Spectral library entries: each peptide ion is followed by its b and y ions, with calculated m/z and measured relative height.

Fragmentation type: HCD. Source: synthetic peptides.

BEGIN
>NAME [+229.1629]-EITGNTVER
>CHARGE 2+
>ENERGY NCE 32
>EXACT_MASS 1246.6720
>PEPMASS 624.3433
peak | peak_mz | abundance | ion
---: | ---: | ---: | ---:
1 | 175.119 | 999 | y1
2 | 304.162 | 60 | y2
3 | 359.213 | 529 | b1
4 | 403.230 | 50 | y3
5 | 472.297 | 240 | b2
6 | 504.278 | 100 | y4
7 | 573.345 | 200 | b3
8 | 630.366 | 200 | b4
9 | 675.342 | 150 | y6
10 | 744.409 | 440 | b5
11 | 776.390 | 450 | y7
12 | 845.457 | 759 | b6
13 | 889.474 | 709 | y8
14 | 944.525 | 360 | b7
15 | 1073.568 | 759 | b8
END

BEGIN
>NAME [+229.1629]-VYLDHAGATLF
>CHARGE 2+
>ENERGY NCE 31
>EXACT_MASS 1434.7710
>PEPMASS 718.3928
peak | peak_mz | abundance | ion
---: | ---: | ---: | ---:
1 | 166.086 | 16 | y1
2 | 279.170 | 49 | y2
3 | 329.239 | 82 | b1
4 | 429.240 | 655 | b5++
5 | 451.255 | 16 | y4
6 | 464.758 | 410 | b6++
7 | 492.302 | 65 | b2
8 | 493.269 | 999 | b7++
9 | 528.787 | 737 | b8++
10 | 579.314 | 442 | y6
11 | 605.386 | 65 | b3
12 | 635.853 | 98 | b10++
13 | 716.373 | 16 | y7
14 | 720.413 | 802 | b4
15 | 857.472 | 246 | b5
16 | 928.509 | 98 | b6
17 | 985.530 | 49 | b7
18 | 1056.568 | 49 | b8
END

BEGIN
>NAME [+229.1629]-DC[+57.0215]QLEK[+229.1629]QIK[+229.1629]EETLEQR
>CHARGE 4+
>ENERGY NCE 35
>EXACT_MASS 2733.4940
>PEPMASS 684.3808
peak | peak_mz | abundance | ion
---: | ---: | ---: | ---:
1 | 175.119 | 500 | y1
2 | 303.178 | 999 | y2
3 | 345.197 | 250 | b1
4 | 432.220 | 50 | y3
5 | 505.228 | 100 | b2
6 | 611.029 | 150 | b9+++
7 | 616.839 | 100 | b6++
8 | 620.703 | 150 | y11+++
9 | 631.351 | 100 | y8++
10 | 633.286 | 150 | b3
11 | 646.352 | 150 | y5
12 | 654.043 | 100 | b10+++
13 | 680.868 | 250 | b7++
14 | 687.893 | 50 | y9++
15 | 697.057 | 300 | b11+++
16 | 701.412 | 50 | y13+++
17 | 730.740 | 350 | b12+++
18 | 737.410 | 100 | b8++
19 | 746.370 | 100 | b4
20 | 768.434 | 150 | b13+++
21 | 775.394 | 100 | y6
22 | 797.442 | 200 | y15+++
23 | 811.448 | 450 | b14+++
24 | 854.135 | 300 | b15+++
25 | 875.413 | 150 | b5
26 | 904.437 | 100 | y7
END

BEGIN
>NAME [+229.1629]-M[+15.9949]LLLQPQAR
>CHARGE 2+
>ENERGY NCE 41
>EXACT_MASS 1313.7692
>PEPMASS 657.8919
peak | peak_mz | abundance | ion
---: | ---: | ---: | ---:
1 | 175.119 | 999 | y1
2 | 246.156 | 160 | y2
3 | 374.215 | 30 | y3
4 | 377.206 | 210 | b1
5 | 471.267 | 619 | y4
6 | 490.290 | 170 | b2
7 | 599.326 | 220 | y5
8 | 603.374 | 220 | b3
9 | 712.410 | 390 | y6
10 | 716.458 | 140 | b4
11 | 825.494 | 410 | y7
12 | 844.516 | 80 | b5
13 | 938.578 | 509 | y8
END

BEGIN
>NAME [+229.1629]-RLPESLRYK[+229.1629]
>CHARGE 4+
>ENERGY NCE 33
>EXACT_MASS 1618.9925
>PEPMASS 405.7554
peak | peak_mz | abundance | ion
---: | ---: | ---: | ---:
1 | 193.639 | 420 | b1++
2 | 250.181 | 80 | b2++
3 | 270.173 | 30 | y2++
4 | 298.708 | 30 | b3++
5 | 348.224 | 50 | y3++
6 | 361.228 | 360 | b7+++
7 | 363.229 | 280 | b4++
8 | 374.555 | 230 | y7+++
9 | 376.276 | 699 | y1
10 | 386.271 | 80 | b1
11 | 404.766 | 130 | y4++
12 | 406.745 | 529 | b5++
13 | 415.582 | 60 | b8+++
14 | 448.282 | 819 | y5++
15 | 463.287 | 250 | b6++
16 | 512.803 | 679 | y6++
17 | 539.339 | 490 | y2
18 | 561.329 | 999 | y7++
19 | 617.871 | 160 | y8++
20 | 622.869 | 40 | b8++
END

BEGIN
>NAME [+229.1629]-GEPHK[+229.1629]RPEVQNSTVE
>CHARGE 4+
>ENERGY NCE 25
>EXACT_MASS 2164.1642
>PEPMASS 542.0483
peak | peak_mz | abundance | ion
---: | ---: | ---: | ---:
1 | 148.060 | 350 | y1
2 | 247.129 | 170 | y2
3 | 416.234 | 20 | b2
4 | 539.647 | 50 | b10+++
5 | 577.662 | 100 | b11+++
6 | 606.672 | 150 | b12+++
7 | 640.355 | 999 | b13+++
8 | 673.378 | 869 | b14+++
9 | 960.029 | 20 | b13++
END

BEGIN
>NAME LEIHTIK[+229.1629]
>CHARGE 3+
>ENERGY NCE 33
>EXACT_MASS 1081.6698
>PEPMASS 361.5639
peak | peak_mz | abundance | ion
---: | ---: | ---: | ---:
1 | 243.134 | 70 | b2
2 | 247.142 | 20 | b4++
3 | 364.237 | 390 | y4++
4 | 376.276 | 999 | y1
5 | 420.779 | 20 | y5++
6 | 485.300 | 30 | y6++
7 | 489.360 | 549 | y2
8 | 590.407 | 829 | y3
9 | 727.466 | 60 | y4
END

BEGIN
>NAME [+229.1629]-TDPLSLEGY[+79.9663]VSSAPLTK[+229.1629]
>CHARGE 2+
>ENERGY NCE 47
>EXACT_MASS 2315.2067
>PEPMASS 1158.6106
peak | peak_mz | abundance | ion
---: | ---: | ---: | ---:
1 | 331.218 | 190 | b1
2 | 376.276 | 230 | y1
3 | 446.245 | 999 | b2
4 | 477.323 | 200 | y2
5 | 543.298 | 70 | b3
6 | 590.407 | 30 | y3
7 | 656.382 | 100 | b4
8 | 687.460 | 190 | y4
9 | 743.414 | 90 | b5
10 | 758.497 | 30 | y5
11 | 845.529 | 10 | y6
12 | 856.498 | 30 | b6
13 | 932.561 | 10 | y7
14 | 985.540 | 30 | b7
15 | 1042.562 | 30 | b8
END

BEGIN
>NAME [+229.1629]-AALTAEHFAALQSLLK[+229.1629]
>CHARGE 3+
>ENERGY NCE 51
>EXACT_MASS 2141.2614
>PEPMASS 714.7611
peak | peak_mz | abundance | ion
---: | ---: | ---: | ---:
1 | 301.207 | 330 | b1
2 | 372.244 | 629 | b2
3 | 376.276 | 380 | y1
4 | 462.261 | 420 | b7++
5 | 485.328 | 619 | b3
6 | 489.360 | 200 | y2
7 | 535.795 | 50 | b8++
8 | 571.314 | 30 | b9++
9 | 586.376 | 799 | b4
10 | 602.444 | 60 | y3
11 | 657.413 | 669 | b5
12 | 689.476 | 80 | y4
13 | 786.456 | 999 | b6
14 | 817.534 | 20 | y5
15 | 923.515 | 20 | b7
END

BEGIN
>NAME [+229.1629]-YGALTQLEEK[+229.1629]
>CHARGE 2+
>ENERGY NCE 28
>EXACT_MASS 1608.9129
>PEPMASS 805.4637
peak | peak_mz | abundance | ion
---: | ---: | ---: | ---:
1 | 376.276 | 799 | y1
2 | 393.234 | 999 | b1
3 | 505.318 | 699 | y2
4 | 521.292 | 859 | b3
5 | 634.361 | 480 | y3
6 | 747.445 | 390 | y4
7 | 863.482 | 400 | b6
8 | 976.567 | 170 | b7
9 | 1089.635 | 400 | y7
10 | 1105.609 | 240 | b8
11 | 1217.694 | 300 | y9
12 | 1234.652 | 230 | b9
END

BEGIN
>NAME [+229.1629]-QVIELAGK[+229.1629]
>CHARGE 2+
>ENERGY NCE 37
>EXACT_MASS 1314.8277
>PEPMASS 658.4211
peak | peak_mz | abundance | ion
---: | ---: | ---: | ---:
1 | 358.229 | 999 | b1
2 | 376.276 | 210 | y1
3 | 433.297 | 509 | y2
4 | 457.297 | 629 | b2
5 | 504.334 | 480 | y3
6 | 570.381 | 320 | b3
7 | 617.418 | 370 | y4
8 | 699.424 | 589 | b4
9 | 746.461 | 360 | y5
10 | 812.508 | 310 | b5
11 | 859.545 | 400 | y6
12 | 883.545 | 200 | b6
13 | 940.567 | 60 | b7
14 | 958.613 | 290 | y7
END

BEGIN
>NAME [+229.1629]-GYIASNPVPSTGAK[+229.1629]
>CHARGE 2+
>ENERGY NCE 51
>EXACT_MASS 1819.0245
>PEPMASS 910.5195
peak | peak_mz | abundance | ion
---: | ---: | ---: | ---:
1 | 287.192 | 939 | b1
2 | 376.276 | 210 | y1
3 | 447.313 | 60 | y2
4 | 450.255 | 999 | b2
5 | 504.334 | 80 | y3
6 | 563.339 | 390 | b3
7 | 605.382 | 50 | y4
8 | 634.376 | 240 | b4
9 | 692.414 | 40 | y5
10 | 721.408 | 100 | b5
11 | 789.467 | 80 | y6
12 | 835.451 | 90 | b6
END

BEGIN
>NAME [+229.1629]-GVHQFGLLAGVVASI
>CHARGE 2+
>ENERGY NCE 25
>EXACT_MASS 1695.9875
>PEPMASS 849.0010
peak | peak_mz | abundance | ion
---: | ---: | ---: | ---:
1 | 219.134 | 30 | y2
2 | 290.171 | 10 | y3
3 | 389.239 | 40 | y4
4 | 484.779 | 80 | b7++
5 | 523.319 | 20 | b3
6 | 541.321 | 170 | b8++
7 | 545.329 | 10 | y6
8 | 576.840 | 240 | b9++
9 | 605.351 | 789 | b10++
10 | 616.366 | 30 | y7
11 | 651.378 | 30 | b4
12 | 654.885 | 999 | b11++
13 | 704.419 | 949 | b12++
14 | 739.938 | 649 | b13++
15 | 783.454 | 230 | b14++
16 | 798.446 | 20 | b5
17 | 968.552 | 60 | b7
18 | 1081.636 | 60 | b8
19 | 1152.673 | 60 | b9
20 | 1209.694 | 20 | b10
21 | 1308.763 | 50 | b11
22 | 1407.831 | 10 | b12
END